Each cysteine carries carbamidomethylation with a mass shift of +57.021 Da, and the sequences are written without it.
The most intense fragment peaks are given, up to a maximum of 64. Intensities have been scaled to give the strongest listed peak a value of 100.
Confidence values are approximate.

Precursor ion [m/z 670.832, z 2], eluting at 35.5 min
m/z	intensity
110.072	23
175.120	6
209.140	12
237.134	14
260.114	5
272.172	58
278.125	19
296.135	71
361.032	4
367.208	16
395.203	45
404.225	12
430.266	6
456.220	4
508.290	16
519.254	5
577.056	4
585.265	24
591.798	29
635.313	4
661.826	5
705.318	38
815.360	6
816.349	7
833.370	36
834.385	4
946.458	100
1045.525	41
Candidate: ASHVLQGEDQTR (secure)
PTMs: none; Chemical formula: C54H89N19O21; Monoisotopic mass: 1339.6480 Da; Intensity explained: 82%; Cleavages seen: 9 of 11; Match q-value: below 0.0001; From protein: Bifunctional protein PutA (putA, Q9I5F6); Location: 4-15; Stretches of unproven order: G7-E8, Q10-T11
Labelled peaks: y8 = 946.46, b3 = 296.14, b4 = 395.20, y9 = 1045.53, y6 = 705.32, y7 = 833.37, y10++ = 591.80, Imm-H = 110.07, b3-H2O = 278.13, a4 = 367.21, b5 = 508.29, internal HV = 237.13, y3 = 404.23, internal HV-CO = 209.14, y7-NH3 = 816.35, y1 = 175.12, y7-H2O = 815.36, y4 = 519.25, prec-H2O++ = 661.83, y11++ = 635.31

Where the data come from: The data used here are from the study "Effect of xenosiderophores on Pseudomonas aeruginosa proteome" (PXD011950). Sample organism: Pseudomonas aeruginosa PAO1. The sample: strain: PAO1; material: cell lysate; medium: iron-starvation medium. The protease here was trypsin. The peptides were measured on Q Exactive.